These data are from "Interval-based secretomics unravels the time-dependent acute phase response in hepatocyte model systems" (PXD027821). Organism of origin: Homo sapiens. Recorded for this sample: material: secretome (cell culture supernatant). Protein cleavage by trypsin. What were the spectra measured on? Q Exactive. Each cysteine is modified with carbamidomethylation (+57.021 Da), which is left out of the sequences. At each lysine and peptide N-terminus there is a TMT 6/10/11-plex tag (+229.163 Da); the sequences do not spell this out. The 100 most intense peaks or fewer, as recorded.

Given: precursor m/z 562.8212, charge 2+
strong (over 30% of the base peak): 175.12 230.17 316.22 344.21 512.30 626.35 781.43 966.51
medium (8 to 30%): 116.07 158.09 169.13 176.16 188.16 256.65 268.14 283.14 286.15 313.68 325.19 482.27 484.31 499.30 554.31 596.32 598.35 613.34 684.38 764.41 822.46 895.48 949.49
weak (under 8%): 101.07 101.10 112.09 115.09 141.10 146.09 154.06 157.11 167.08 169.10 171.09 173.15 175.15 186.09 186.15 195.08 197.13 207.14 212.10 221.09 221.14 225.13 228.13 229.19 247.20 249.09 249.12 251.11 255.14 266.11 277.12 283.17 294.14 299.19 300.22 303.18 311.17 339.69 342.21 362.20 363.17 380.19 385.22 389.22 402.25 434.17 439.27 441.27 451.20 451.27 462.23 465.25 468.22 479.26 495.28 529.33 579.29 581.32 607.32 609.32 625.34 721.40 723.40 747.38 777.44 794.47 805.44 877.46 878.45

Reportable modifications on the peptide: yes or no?
No modifications to list.

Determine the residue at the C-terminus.
R (arginine).

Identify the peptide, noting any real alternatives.
1) NPANPVQR, probability 0.99

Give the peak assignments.
101.07	immonium Q
112.09	immonium R-NH3
141.10	int PA-CO
157.11	y(1)-H2O+
158.09	y(1)-NH3+
169.10	int PA
169.13	int PV-CO
175.12	y(1)+
186.09	int AN
197.13	int PV
212.10	int NP
228.13	int VQ
230.17	intact tag
283.14	int PAN
286.15	y(2)-NH3+
303.18	y(2)+
311.17	int NPV
316.22	a(1)+
325.19	int PVQ
344.21	b(1)+
380.19	int PANP
385.22	y(3)-NH3+
402.25	y(3)+
441.27	b(2)+
479.26	int PANPV
482.27	y(4)-NH3+
484.31	a(3)+
495.28	b(3)-NH3+
499.30	y(4)+
512.30	b(3)+
554.31	parent-NH3++
596.32	y(5)-NH3+
598.35	a(4)+
607.32	int PANPVQ
609.32	b(4)-NH3+
613.34	y(5)+
626.35	b(4)+
684.38	y(6)+
723.40	b(5)+
764.41	y(7)-NH3+
781.43	y(7)+
794.47	a(6)+
805.44	b(6)-NH3+
822.46	b(6)+

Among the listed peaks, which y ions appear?
y1, y2, y3, y4, y5, y6 and y7.

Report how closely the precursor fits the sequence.
With a calculated m/z of 562.8223, the error comes to -2.0 ppm.